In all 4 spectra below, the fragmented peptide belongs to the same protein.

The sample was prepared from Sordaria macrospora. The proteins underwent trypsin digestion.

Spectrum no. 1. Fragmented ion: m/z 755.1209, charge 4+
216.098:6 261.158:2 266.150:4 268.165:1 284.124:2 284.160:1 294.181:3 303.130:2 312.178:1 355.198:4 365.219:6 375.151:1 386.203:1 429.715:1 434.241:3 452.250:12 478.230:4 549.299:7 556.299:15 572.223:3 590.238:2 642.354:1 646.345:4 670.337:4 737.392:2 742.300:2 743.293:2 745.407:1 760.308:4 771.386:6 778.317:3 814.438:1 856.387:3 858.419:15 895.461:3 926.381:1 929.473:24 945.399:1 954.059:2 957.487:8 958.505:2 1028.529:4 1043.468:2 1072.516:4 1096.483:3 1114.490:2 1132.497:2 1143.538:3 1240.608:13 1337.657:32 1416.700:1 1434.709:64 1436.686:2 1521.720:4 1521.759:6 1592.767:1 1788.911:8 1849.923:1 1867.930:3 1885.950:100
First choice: SQSSEASTPSVAPPVASPPPADVSTNPFHR
Confidence: 99%
Assigned peaks: 216.098 is b2; 266.150 is int APP; 268.165 is int VAP; 284.124 is int PAD; 284.160 is int PSV; 294.181 is int PPV; 303.130 is b3; 312.178 is y2; 355.198 is int PSVA; 365.219 is int VAPP; 375.151 is int SSEA; 386.203 is y6^2+; 429.715 is y7^2+; 452.250 is int PSVAP; 478.230 is int PPPAD; 549.299 is int PSVAPP; 556.299 is y4; 572.223 is b6-H2O; 590.238 is b6; 670.337 is y5; 760.308 is b8-H2O; 771.386 is y6; 778.317 is b8; 858.419 is y7; 957.487 is y8; 1028.529 is y20^2+; 1043.468 is b11-H2O; 1072.516 is y9; 1114.490 is b12-H2O; 1132.497 is b12; 1143.538 is y10; 1240.608 is y11; 1337.657 is y12; 1416.700 is y13-H2O; 1434.709 is y13; 1521.759 is y14; 1592.767 is y15; 1788.911 is y17; 1867.930 is y18-H2O; 1885.950 is y18

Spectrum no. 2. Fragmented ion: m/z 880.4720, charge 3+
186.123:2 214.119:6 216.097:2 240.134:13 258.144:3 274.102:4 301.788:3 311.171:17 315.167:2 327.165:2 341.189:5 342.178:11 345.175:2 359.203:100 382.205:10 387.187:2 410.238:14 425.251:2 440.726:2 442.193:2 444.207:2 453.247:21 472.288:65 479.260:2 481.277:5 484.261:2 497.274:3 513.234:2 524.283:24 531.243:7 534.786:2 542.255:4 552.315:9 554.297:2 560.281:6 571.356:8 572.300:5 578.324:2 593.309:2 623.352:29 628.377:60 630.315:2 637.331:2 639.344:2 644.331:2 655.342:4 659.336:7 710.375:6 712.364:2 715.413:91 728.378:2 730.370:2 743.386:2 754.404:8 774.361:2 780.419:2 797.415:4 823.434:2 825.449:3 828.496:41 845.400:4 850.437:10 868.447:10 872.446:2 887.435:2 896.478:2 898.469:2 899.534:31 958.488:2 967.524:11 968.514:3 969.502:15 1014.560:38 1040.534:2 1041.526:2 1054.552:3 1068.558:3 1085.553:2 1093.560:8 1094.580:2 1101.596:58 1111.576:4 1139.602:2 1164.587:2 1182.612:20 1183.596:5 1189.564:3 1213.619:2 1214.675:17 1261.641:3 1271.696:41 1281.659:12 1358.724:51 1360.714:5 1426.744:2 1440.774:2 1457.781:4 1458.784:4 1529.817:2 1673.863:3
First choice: AAAPAAAVSSAVSGAVSGISDAISGVLPSR
Confidence: 99%
Assigned peaks: 186.123 is a3; 214.119 is b3; 216.097 is int SGA; 240.134 is int AAP; 258.144 is int AVS; 274.102 is int SDA; 311.171 is b4; 315.167 is int AVSG; 341.189 is y3-H2O; 342.178 is y3-NH3; 345.175 is int AVSS; 359.203 is y3; 382.205 is b5; 387.187 is int ISDA; 410.238 is int PAAAV; 425.251 is a6; 453.247 is b6; 472.288 is y4; 497.274 is int PAAAVS; 524.283 is b7; 571.356 is y5; 623.352 is b8; 628.377 is y6; 710.375 is b9; 715.413 is y7; 797.415 is b10; 828.496 is y8; 850.437 is b11-H2O; 868.447 is b11; 899.534 is y9; 967.524 is b12; 1014.560 is y10; 1054.552 is b13; 1093.560 is b14-H2O; 1101.596 is y11; 1111.576 is b14; 1182.612 is b15; 1214.675 is y12; 1271.696 is y13; 1358.724 is y14; 1440.774 is y15-NH3; 1457.781 is y15; 1458.784 is y15 13C

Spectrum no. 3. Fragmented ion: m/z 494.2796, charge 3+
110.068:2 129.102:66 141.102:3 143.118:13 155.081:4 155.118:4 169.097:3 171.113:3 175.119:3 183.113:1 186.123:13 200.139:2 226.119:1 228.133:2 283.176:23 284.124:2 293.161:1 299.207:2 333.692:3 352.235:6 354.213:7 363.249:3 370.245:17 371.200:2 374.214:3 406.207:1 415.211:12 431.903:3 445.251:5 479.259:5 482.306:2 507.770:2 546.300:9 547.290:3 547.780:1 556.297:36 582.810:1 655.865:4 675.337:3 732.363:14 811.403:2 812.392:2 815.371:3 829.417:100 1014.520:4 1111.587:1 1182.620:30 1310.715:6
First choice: GLKAPGKPGETAAQR
Confidence: 99%
Assigned peaks: 141.102 is b3-H2O^2+; 143.118 is a2; 155.081 is int PG; 169.097 is int AP; 171.113 is b2; 175.119 is y1; 186.123 is int GK; 200.139 is int KA; 226.119 is int APG; 283.176 is int PGK; 284.124 is int PGE; 299.207 is b3; 352.235 is b4-H2O; 354.213 is int KAPG; 370.245 is b4; 374.214 is y3; 406.207 is y8-H2O^2+; 415.211 is y8^2+; 445.251 is y4; 479.259 is y9^2+; 507.770 is y10^2+; 546.300 is y5; 547.290 is y11-H2O^2+; 547.780 is y11-NH3^2+; 556.297 is y11^2+; 582.810 is y12-H2O^2+; 655.865 is y13^2+; 675.337 is y6; 732.363 is y7; 811.403 is y8-H2O; 812.392 is y8-NH3; 829.417 is y8; 1111.587 is y11; 1182.620 is y12; 1310.715 is y13

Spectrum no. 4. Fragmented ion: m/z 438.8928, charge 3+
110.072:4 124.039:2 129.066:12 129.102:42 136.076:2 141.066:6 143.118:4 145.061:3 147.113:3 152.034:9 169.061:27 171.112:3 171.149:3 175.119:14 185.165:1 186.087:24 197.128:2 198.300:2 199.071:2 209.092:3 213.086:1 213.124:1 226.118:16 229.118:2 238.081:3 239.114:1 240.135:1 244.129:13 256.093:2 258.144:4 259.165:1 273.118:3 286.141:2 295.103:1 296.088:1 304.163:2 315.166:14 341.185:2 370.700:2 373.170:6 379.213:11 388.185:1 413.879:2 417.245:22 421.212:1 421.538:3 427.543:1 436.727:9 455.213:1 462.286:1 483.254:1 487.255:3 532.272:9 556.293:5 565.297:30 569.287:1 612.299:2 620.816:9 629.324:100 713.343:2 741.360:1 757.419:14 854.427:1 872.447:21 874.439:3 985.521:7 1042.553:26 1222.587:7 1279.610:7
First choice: GQSGLDKPDLER
Confidence: 99%
Assigned peaks: 143.118 is int GL-CO; 145.061 is int SG; 169.061 is b2-NH3; 171.112 is int GL; 175.119 is y1; 186.087 is b2; 213.086 is int PD; 229.118 is int LD; 240.135 is int SGL-H2O; 244.129 is int DK; 256.093 is b3-NH3; 258.144 is int SGL; 273.118 is b3; 286.141 is int GLD; 304.163 is y2; 315.166 is y5^2+; 370.700 is y6-NH3^2+; 373.170 is int SGLD; 379.213 is y6^2+; 417.245 is y3; 436.727 is y7^2+; 455.213 is int PDLE; 532.272 is y4; 556.293 is y10-H2O^2+; 565.297 is y10^2+; 612.299 is y5-NH3; 620.816 is y11-NH3^2+; 629.324 is y5; 757.419 is y6; 872.447 is y7; 985.521 is y8; 1042.553 is y9

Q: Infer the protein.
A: Actin cytoskeleton-regulatory complex protein PAN1 (SMACR_05347, A0A8S8ZSI4).